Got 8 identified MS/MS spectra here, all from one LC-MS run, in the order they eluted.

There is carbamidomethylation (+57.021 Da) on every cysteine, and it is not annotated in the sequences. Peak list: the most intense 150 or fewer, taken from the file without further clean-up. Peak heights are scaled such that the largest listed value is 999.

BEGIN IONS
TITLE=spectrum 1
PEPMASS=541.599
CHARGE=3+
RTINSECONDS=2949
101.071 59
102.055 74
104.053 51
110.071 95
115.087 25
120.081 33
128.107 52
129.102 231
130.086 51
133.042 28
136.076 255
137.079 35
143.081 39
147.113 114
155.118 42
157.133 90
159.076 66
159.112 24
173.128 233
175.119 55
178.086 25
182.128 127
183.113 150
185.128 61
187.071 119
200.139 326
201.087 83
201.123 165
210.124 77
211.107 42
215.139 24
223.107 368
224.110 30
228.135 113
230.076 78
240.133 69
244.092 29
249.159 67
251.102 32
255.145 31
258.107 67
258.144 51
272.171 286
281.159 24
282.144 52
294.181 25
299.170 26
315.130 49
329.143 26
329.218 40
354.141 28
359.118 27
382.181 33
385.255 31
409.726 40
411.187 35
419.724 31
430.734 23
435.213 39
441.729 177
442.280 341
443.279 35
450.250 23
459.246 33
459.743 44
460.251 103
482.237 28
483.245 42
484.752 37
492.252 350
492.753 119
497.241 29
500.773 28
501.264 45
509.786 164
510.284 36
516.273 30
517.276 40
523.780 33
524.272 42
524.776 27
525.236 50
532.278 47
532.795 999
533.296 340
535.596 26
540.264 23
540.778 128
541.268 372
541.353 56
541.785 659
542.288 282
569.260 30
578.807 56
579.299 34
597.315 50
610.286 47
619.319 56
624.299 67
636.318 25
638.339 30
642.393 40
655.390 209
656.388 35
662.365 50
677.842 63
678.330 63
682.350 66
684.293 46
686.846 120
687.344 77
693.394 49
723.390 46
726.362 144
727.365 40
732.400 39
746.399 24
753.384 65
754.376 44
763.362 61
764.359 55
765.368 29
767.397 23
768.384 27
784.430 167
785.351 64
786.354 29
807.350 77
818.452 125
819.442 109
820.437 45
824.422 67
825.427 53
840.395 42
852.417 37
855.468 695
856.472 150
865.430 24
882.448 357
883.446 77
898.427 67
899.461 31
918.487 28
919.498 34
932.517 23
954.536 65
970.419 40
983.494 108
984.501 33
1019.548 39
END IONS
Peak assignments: y_1 +K at 147.11 | y_2 +F at 294.18 | y_5 +SHT at 619.32 | y_6 +L at 732.40 | y_7 +S at 819.44 | y_8 +I at 932.52 | y_9 +S at 1019.55 | y_10++ +H at 578.81 | y_11++ +D at 636.32 | y_12++ +T at 686.85 | y_13++ +Y at 768.38 | b_2 +SY at 251.10 | y_1-H2O at 129.10 | y_1-NH3 at 130.09 | y_12-H2O++ at 677.84 | y_12-NH3++ at 678.33 | a_2 at 223.11 | prec-H2O+++ at 535.60 | Imm-H at 110.07 | Imm-F at 120.08 | Imm-Y at 136.08 | Imm-Y isotope at 137.08 | a_2 isotope at 224.11 | y_12++ isotope at 687.34
Call: SYTDHSISLSHTFK
Match confidence: 0.90
Theoretical neutral mass: 1621.7736 Da
Likely co-fragmented peptide: QVAENVGIPR (2+), giving y_1 at 175.12 | b_2 at 228.14 | y_2 at 272.17 | b_3 at 299.17 | y_3 at 385.26 | y_4 at 442.28 | y_6 at 655.39 | y_7 at 784.43 | y_8 at 855.47 | y_9 at 954.54

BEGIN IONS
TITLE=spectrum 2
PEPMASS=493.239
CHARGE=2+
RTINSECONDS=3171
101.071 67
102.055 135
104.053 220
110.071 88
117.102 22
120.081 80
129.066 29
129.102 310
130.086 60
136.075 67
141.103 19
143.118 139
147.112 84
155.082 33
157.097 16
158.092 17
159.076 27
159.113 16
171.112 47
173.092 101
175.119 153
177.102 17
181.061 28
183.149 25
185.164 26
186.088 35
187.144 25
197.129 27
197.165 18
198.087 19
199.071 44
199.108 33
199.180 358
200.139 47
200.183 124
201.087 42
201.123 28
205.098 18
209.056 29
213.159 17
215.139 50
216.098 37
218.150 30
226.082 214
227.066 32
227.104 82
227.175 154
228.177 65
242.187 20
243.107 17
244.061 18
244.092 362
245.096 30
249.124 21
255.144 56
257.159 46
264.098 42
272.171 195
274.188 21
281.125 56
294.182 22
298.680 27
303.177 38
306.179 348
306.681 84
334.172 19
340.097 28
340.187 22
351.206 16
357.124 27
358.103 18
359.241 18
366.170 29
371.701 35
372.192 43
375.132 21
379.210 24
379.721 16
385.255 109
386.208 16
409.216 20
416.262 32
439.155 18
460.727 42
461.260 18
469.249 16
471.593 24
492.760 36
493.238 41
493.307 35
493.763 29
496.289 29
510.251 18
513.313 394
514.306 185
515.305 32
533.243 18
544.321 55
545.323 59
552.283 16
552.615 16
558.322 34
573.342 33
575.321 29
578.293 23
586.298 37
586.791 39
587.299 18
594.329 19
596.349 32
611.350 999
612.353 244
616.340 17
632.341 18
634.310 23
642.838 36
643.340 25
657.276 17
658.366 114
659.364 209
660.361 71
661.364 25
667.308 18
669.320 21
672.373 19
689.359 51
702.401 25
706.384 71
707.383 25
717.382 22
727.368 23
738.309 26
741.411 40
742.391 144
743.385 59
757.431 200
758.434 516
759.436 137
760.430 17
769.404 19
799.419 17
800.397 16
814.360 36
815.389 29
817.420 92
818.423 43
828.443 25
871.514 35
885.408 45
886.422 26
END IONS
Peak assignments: y_1 +R at 175.12 | y_2 +P at 272.17 | y_3 +I at 385.26 | y_5 +PE at 611.35 | y_5++ at 306.18 | y_6 +M at 742.39 | y_6++ at 371.70 | b_2 +EN at 244.09 | b_3 +M at 375.13 | y_1-NH3 at 158.09 | y_2-NH3 at 255.14 | y_4-H2O at 496.29 | y_5-NH3 at 594.33 | b_2-H2O at 226.08 | b_2-NH3 at 227.07 | b_3-H2O at 357.12 | b_3-NH3 at 358.10 | a_1 at 102.06 | a_2 at 216.10 | prec++ at 493.24 | PEI internal at 340.19 | Imm-M at 104.05 | b_2 isotope at 245.10 | y_5++ isotope at 306.68 | y_5 isotope at 612.35
Call: ENMPEIPR
Match confidence: 0.90
Theoretical neutral mass: 984.4699 Da
Likely co-fragmented peptide: KIGFEGGQM[Oxidation]PLQR (3+), giving b_2 at 242.19 | y_2 at 303.18 | y_3 at 416.26 | y_4 at 513.31 | b_5 at 575.32 | b_6 at 632.34 | b_7 at 689.36 | b_8 at 817.42

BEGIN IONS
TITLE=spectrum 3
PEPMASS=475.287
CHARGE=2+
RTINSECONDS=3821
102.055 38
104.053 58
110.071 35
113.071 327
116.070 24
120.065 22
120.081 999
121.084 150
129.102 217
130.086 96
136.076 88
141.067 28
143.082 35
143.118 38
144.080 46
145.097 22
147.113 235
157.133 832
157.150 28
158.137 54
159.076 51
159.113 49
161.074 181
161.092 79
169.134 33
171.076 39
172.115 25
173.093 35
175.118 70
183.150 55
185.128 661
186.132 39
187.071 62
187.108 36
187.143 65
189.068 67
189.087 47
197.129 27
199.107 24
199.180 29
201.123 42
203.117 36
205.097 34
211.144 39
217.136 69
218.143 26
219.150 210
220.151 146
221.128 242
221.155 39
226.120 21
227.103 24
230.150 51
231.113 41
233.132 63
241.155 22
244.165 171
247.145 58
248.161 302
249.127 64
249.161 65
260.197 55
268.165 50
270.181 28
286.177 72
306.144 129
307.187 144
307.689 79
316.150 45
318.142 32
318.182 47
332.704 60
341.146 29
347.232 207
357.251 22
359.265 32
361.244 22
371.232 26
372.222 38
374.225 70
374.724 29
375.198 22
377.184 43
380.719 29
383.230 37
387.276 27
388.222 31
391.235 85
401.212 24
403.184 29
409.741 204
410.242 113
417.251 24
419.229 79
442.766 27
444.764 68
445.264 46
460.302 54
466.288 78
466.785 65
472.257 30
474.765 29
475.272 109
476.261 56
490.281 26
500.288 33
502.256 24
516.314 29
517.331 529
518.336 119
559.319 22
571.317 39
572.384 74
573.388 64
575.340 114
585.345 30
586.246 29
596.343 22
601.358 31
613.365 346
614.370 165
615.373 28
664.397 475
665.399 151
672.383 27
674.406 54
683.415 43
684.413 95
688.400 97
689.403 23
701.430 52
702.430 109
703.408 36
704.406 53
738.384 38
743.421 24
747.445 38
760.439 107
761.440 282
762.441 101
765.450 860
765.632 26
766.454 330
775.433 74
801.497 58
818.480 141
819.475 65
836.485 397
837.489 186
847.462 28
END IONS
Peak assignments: y_1 +K at 147.11 | y_2 +T at 248.16 | y_3 +V at 347.23 | y_5 +GI at 517.33 | y_6 +F at 664.40 | y_6++ at 332.70 | y_7 +T at 765.45 | y_7++ at 383.23 | y_8 +A at 836.49 | b_2 +LA at 185.13 | b_3 +T at 286.18 | b_7 at 702.43 | y_1-H2O at 129.10 | y_1-NH3 at 130.09 | y_2-H2O at 230.15 | y_7-H2O at 747.45 | y_7-H2O++ at 374.23 | y_8-H2O at 818.48 | y_8-H2O++ at 409.74 | b_3-H2O at 268.17 | b_5-H2O at 472.26 | b_6-H2O at 585.35 | b_7-H2O at 684.41 | a_2 at 157.13 | prec-H2O++ at 466.29 | AT-CO internal at 145.10 | AT internal at 173.09 | VT internal at 201.12 | FG internal at 205.10 | GIV internal at 270.18 | TFG internal at 306.14 | FGI internal at 318.18 | GIVT internal at 371.23 | ATFG internal at 377.18 | FGIV internal at 417.25 | TFGI internal at 419.23 | Imm-F at 120.08 | Imm-F isotope at 121.08 | a_2 isotope at 158.14 | b_2 isotope at 186.13 | y_2 isotope at 249.16 | y_7-H2O++ isotope at 374.72 | y_8-H2O++ isotope at 410.24 | y_5 isotope at 518.34 | y_6 isotope at 665.40 | y_7 isotope at 766.45 | y_8 isotope at 837.49
Call: LATFGIVTK
Match confidence: 0.99
Theoretical neutral mass: 948.5644 Da
Likely co-fragmented peptide: TSFPELVR (2+), giving y_1 at 175.12 | b_2 at 189.09 | y_4 at 516.31 | y_5 at 613.37 | y_6 at 760.44 | y_7 at 847.46

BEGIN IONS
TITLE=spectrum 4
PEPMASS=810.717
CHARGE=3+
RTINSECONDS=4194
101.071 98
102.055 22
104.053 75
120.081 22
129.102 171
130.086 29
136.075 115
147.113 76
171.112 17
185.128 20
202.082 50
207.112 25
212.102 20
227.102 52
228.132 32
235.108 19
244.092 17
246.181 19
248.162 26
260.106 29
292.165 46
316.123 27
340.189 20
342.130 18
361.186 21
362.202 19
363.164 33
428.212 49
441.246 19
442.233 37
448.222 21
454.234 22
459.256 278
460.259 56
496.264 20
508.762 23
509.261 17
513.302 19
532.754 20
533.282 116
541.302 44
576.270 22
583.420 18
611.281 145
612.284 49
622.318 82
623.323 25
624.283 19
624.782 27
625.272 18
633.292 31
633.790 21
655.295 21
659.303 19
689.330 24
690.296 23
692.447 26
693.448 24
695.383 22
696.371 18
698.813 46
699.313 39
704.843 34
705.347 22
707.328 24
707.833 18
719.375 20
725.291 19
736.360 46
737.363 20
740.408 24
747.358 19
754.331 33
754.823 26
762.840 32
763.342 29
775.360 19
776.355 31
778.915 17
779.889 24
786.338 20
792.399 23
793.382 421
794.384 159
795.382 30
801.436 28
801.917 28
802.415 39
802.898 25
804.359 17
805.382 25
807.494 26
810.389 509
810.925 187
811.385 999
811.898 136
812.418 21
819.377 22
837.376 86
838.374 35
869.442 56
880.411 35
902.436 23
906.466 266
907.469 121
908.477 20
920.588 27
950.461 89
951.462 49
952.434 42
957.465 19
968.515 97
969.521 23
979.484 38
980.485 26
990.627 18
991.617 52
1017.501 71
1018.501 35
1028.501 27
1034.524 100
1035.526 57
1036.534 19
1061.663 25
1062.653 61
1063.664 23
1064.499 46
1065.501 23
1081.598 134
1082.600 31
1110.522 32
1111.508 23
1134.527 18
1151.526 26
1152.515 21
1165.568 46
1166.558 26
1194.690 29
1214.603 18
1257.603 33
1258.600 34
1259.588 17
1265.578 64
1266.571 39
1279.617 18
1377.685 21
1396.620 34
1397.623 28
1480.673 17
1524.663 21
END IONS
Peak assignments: y_1 +K at 147.11 | y_2 +T at 248.16 | y_3 +N at 362.20 | y_4 +P at 459.26 | y_5 +Y at 622.32 | y_6 +N at 736.36 | y_7 +G at 793.38 | y_8 +L at 906.47 | y_9 +Q at 1034.52 | y_10 +M at 1165.57 | y_11 +N at 1279.62 | y_13 +NS at 1480.67 | b_2 +YK at 292.17 | b_5 +GFD at 611.28 | b_7 +PE at 837.38 | b_8 +I at 950.46 | b_9 +N at 1064.50 | b_9++ at 532.75 | b_10 +S at 1151.53 | b_10++ at 576.27 | b_11 +N at 1265.58 | b_11++ at 633.29 | b_12 +M at 1396.62 | b_12++ at 698.81 | b_13 +Q at 1524.66 | b_13++ at 762.84 | b_14++ +L at 819.38 | y_1-H2O at 129.10 | y_1-NH3 at 130.09 | y_4-H2O at 441.25 | y_4-NH3 at 442.23 | y_7-NH3 at 776.36 | y_9-NH3 at 1017.50 | y_9-H2O++ at 508.76 | b_11-H2O++ at 624.28 | b_11-NH3++ at 624.78 | b_12-NH3++ at 690.30 | b_13-NH3++ at 754.33 | LG internal at 171.11 | NS internal at 202.08 | PN internal at 212.10 | PE internal at 227.10 | IN internal at 228.13 | MQ internal at 260.11 | NSN internal at 316.12 | DPE internal at 342.13 | Imm-Q at 101.07 | Imm-E at 102.06 | Imm-M at 104.05 | Imm-F at 120.08 | Imm-Y at 136.08 | y_4 isotope at 460.26 | y_9-H2O++ isotope at 509.26 | b_5 isotope at 612.28 | y_5 isotope at 623.32 | b_11++ isotope at 633.79 | b_12++ isotope at 699.31 | y_6 isotope at 737.36 | b_13++ isotope at 763.34 | y_7 isotope at 794.38 | y_7 2nd isotope at 795.38 | b_7 isotope at 838.37 | y_8 isotope at 907.47 | y_8 2nd isotope at 908.48 | b_8 isotope at 951.46 | y_9-NH3 isotope at 1018.50 | y_9 isotope at 1035.53 | y_9 2nd isotope at 1036.53 | b_9 isotope at 1065.50 | b_11 isotope at 1266.57 | b_12 isotope at 1397.62
Call: YKGFDPEINSNMQLGNYPNTK
Match confidence: 0.99
Theoretical neutral mass: 2429.1322 Da
Likely co-fragmented peptide: AYQFMVDNGYNAVK (2+), giving b_2 at 235.11 | y_2 at 246.18 | b_3 at 363.16 | y_8 at 880.41 | y_9 at 979.48 | y_10 at 1110.52

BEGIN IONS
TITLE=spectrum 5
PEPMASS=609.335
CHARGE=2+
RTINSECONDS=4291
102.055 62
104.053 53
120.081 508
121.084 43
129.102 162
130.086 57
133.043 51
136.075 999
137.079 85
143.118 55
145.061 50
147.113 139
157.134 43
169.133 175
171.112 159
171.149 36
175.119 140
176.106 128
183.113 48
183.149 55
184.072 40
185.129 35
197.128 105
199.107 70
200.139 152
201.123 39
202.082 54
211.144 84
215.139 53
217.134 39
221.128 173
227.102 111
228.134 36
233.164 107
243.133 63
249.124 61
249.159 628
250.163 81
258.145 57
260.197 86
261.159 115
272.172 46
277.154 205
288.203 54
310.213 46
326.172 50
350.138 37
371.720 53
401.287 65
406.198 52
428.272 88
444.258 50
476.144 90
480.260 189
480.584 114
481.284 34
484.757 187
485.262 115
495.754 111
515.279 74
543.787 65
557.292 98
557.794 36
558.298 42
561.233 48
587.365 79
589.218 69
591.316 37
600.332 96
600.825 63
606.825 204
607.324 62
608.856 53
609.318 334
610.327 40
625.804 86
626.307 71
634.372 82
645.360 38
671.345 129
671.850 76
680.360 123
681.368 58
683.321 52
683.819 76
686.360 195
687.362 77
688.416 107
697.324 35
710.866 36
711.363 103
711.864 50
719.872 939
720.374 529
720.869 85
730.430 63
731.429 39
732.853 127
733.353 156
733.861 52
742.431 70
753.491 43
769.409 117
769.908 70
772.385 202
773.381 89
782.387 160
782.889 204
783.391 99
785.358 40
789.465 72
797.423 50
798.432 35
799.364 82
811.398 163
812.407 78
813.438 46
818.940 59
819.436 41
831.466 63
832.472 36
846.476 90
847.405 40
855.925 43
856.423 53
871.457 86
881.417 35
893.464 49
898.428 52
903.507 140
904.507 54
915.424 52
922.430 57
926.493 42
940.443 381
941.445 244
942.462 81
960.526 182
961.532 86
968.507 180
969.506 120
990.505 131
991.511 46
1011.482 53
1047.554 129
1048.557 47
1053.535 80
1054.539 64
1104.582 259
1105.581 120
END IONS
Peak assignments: y_1 +R at 175.12 | y_2 +L at 288.20 | y_3 +L at 401.29 | y_4 +W at 587.37 | y_5 +T at 688.42 | y_6 +T at 789.47 | y_7 +G at 846.48 | y_8 +G at 903.51 | y_9 +G at 960.53 | y_10 +S at 1047.55 | y_11 +G at 1104.58 | b_2 +LG at 171.11 | b_3 +S at 258.15 | y_10-H2O++ at 515.28 | y_11-H2O++ at 543.79 | b_9-H2O at 799.36 | a_2 at 143.12 | prec-H2O++ at 600.33 | prec-NH3++ at 600.83 | y_8 isotope at 904.51 | y_9 isotope at 961.53 | y_10 isotope at 1048.56 | y_11 isotope at 1105.58
Call: LGSGGGTTWLLR
Match confidence: 0.99
Theoretical neutral mass: 1216.6564 Da
Likely co-fragmented peptide: YLEMAEGYIK (2+), giving y_1 at 147.11 | y_2 at 260.20 | b_2 at 277.15 | b_3 at 406.20 | y_6 at 680.36 | y_7 at 811.40 | y_8 at 940.44 | y_9 at 1053.54

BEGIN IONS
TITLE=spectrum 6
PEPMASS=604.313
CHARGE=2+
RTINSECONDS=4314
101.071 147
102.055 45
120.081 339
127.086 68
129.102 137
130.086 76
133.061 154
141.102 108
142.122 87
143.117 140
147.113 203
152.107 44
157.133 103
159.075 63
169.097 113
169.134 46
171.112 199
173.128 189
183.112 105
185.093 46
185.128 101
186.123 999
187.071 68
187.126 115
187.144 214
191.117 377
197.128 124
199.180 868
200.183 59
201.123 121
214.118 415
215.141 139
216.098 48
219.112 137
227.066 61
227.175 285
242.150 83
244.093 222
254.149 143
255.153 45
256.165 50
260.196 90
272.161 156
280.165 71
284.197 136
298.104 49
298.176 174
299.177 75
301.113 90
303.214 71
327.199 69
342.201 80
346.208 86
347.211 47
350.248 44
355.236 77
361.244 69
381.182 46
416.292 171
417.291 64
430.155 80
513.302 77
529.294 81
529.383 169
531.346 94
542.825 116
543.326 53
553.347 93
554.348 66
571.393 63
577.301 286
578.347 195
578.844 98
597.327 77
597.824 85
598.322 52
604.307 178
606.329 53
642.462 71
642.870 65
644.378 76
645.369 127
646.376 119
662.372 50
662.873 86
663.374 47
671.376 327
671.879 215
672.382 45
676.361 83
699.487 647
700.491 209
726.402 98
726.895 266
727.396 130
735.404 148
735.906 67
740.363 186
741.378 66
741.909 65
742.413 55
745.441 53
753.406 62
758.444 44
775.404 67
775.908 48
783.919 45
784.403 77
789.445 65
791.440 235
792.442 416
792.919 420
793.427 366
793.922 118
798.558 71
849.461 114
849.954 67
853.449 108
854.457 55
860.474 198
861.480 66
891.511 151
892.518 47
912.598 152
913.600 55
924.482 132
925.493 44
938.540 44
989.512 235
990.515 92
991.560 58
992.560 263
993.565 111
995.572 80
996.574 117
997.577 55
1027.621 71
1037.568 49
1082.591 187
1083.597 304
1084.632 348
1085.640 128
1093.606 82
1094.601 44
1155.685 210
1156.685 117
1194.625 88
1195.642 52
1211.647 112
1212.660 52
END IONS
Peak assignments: y_1 +K at 147.11 | y_2 +L at 260.20 | y_3 +T at 361.24 | y_5 +GI at 531.35 | y_7 +VD at 745.44 | y_8 +D at 860.47 | y_9 +E at 989.51 | b_2 +AF at 219.11 | y_1-H2O at 129.10 | y_1-NH3 at 130.09 | a_2 at 191.12 | Imm-E at 102.06 | Imm-F at 120.08 | y_8 isotope at 861.48 | y_9 isotope at 990.52
Call: AFEDVDGITLK
Match confidence: 0.90
Theoretical neutral mass: 1206.6132 Da
Likely co-fragmented peptide: NVISALQSGGNTLHGVLK (3+), giving b_2 at 214.12 | b_3 at 327.20 | y_5 at 553.35 | y_9 at 938.54 | y_11 at 1082.59

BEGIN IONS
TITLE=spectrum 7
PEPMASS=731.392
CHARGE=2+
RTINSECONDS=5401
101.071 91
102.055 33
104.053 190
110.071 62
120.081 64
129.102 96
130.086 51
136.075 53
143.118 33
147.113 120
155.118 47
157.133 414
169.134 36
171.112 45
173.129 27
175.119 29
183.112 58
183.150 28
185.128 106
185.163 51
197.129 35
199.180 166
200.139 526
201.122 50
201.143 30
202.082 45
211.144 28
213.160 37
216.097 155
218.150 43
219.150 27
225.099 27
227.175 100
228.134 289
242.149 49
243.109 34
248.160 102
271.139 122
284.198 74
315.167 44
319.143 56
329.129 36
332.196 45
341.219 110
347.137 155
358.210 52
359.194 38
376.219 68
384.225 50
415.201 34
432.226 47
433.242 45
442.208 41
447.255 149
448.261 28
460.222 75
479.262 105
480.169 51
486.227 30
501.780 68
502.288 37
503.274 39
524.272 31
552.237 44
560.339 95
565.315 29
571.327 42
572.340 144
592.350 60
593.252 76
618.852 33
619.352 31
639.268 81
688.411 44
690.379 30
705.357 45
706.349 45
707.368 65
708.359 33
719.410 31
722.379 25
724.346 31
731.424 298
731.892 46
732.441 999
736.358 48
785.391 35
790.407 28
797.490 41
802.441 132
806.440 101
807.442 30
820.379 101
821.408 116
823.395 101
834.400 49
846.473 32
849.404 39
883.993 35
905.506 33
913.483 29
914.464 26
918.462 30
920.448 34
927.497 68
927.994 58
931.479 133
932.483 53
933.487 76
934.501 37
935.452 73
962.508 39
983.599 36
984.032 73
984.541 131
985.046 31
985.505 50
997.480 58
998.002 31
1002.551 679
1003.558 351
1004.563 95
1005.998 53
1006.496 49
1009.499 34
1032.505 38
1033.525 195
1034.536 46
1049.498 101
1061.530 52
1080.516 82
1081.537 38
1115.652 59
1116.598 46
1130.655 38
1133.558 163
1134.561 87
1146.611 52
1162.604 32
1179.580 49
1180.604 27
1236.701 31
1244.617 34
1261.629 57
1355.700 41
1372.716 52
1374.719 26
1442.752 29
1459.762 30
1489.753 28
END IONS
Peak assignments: y_1 +K at 147.11 | y_5 at 572.34 | y_6 +F at 719.41 | y_7 +S at 806.44 | y_8 +V at 905.51 | y_9 +P at 1002.55 | y_9++ at 501.78 | y_10 +L at 1115.65 | b_3 +SAG at 216.10 | b_4 +M at 347.14 | b_5 +L at 460.22 | y_1-H2O at 129.10 | y_1-NH3 at 130.09 | y_9-H2O at 984.54 | b_4-H2O at 329.13 | b_5-H2O at 442.21 | a_4 at 319.14 | a_5 at 432.23 | prec-H2O++ at 722.38 | Imm-Q at 101.07 | Imm-M at 104.05 | Imm-F at 120.08 | y_7 isotope at 807.44 | y_9 isotope at 1003.56 | y_9 2nd isotope at 1004.56
Call: SAGMLPVSFPSLQK
Match confidence: 0.90
Theoretical neutral mass: 1460.7697 Da
Likely co-fragmented peptide: AIDDALHSPLLNNNDIFNAK (3+), giving b_2 at 185.13 | y_2 at 218.15 | y_4 at 479.26 | y_6 at 707.37 | b_7 at 736.36 | y_7 at 821.41 | b_8 at 823.40 | b_9 at 920.45 | y_8 at 935.45 | b_10 at 1033.53 | y_9 at 1049.50 | b_11 at 1146.61 | y_12 at 1372.72

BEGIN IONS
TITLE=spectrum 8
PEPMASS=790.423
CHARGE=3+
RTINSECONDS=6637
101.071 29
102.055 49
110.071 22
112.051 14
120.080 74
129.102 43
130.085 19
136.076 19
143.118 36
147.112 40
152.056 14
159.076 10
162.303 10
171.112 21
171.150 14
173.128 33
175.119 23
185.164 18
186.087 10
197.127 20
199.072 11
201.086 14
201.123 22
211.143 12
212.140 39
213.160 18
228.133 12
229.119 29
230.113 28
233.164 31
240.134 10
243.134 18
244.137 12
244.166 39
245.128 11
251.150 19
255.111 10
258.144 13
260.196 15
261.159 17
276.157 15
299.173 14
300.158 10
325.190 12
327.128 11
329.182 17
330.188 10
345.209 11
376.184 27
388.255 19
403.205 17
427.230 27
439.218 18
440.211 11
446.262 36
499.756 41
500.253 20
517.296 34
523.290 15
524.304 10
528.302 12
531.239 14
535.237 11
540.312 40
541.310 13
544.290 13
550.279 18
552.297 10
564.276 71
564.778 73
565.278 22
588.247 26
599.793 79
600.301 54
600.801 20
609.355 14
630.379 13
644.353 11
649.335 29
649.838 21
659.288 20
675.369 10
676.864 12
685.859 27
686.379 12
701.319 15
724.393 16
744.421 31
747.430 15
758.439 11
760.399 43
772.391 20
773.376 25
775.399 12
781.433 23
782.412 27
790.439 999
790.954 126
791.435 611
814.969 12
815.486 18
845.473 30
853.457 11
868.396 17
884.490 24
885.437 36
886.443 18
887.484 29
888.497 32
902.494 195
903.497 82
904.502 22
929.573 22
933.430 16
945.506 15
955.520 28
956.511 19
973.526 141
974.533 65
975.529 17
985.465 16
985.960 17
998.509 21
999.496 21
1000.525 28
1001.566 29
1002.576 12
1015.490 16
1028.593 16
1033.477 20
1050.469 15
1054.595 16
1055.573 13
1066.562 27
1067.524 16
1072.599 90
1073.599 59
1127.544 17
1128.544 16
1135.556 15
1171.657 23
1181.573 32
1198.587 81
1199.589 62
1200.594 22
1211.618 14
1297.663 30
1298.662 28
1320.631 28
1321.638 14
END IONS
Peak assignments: y_1 +K at 147.11 | y_2 +E at 276.16 | y_4 +GI at 446.26 | y_5 +A at 517.30 | y_6 +L at 630.38 | y_7 +N at 744.42 | y_8 +T at 845.47 | y_9 +G at 902.49 | y_10 +A at 973.53 | y_11 +V at 1072.60 | y_12 +V at 1171.66 | y_14++ +EA at 686.38 | b_3 +LAN at 299.17 | b_4 +Q at 427.23 | b_5 +L at 540.31 | b_8 +GCQ at 885.44 | b_9 +L at 998.51 | b_10 +E at 1127.54 | b_11 +A at 1198.59 | b_12 +V at 1297.66 | y_1-H2O at 129.10 | y_1-NH3 at 130.09 | y_2-H2O at 258.14 | y_9-H2O at 884.49 | y_10-H2O at 955.52 | y_10-NH3 at 956.51 | y_11-H2O at 1054.60 | y_11-NH3 at 1055.57 | b_5-NH3 at 523.29 | b_8-NH3 at 868.40 | b_11-NH3 at 1181.57 | VAG internal at 228.13 | AGT internal at 230.11 | EAV internal at 300.16 | TNL internal at 329.18 | Imm-Q at 101.07 | Imm-E at 102.06 | b_8 isotope at 886.44 | y_9 isotope at 903.50 | y_9 2nd isotope at 904.50 | y_10 isotope at 974.53 | y_10 2nd isotope at 975.53 | y_11 isotope at 1073.60 | b_10 isotope at 1128.54 | b_11 isotope at 1199.59 | b_11 2nd isotope at 1200.59 | b_12 isotope at 1298.66
Call: LANQLGCQLEAVVAGTNLAGIEK
Match confidence: 0.99
Theoretical neutral mass: 2368.2420 Da

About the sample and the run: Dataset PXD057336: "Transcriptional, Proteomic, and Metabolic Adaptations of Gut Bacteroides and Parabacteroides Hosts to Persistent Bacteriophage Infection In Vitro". Enzyme: trypsin. These are HCD spectra acquired on Orbitrap Exploris 480.